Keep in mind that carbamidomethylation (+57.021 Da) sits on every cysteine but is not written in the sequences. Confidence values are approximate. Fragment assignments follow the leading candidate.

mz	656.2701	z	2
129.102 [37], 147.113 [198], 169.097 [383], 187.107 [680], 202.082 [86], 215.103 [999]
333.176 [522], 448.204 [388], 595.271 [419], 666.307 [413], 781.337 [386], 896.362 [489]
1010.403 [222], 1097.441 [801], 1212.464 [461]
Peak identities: 147.113: y1 +K; 333.176: y3 +GE; 448.204: y4 +D; 595.271: y5 +F; 666.307: y6 +A; 781.337: y7 +D; 896.362: y8 +D; 1010.403: y9 +N; 1097.441: y10 +S; 1212.464: y11 +D; 215.103: b2 +VD; 129.102: y1-H2O; 187.107: a2; 202.082: internal SN
ID: VDSNDDAFDGEK
Match confidence: confident
PTMs: none
Chemical formula: C53H78N14O25
Calculated monoisotopic mass: 1310.5263 Da
Explained intensity: 94%
Protein match: Dual-action ribosomal maturation protein DarP (darP, Q88PA9)
Protein positions: 2-13
Order not shown by the fragments: G10-E11

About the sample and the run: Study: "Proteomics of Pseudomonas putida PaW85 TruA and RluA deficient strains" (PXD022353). Source species: Pseudomonas putida KT2440. The sample: strain: PaW85 (KT2440 isogenic); material: whole cells; genotype: truA deletion; medium: M9 glucose + casamino acids; time: mid-log phase. Digestion was done with trypsin. Instrument | LTQ Orbitrap XL.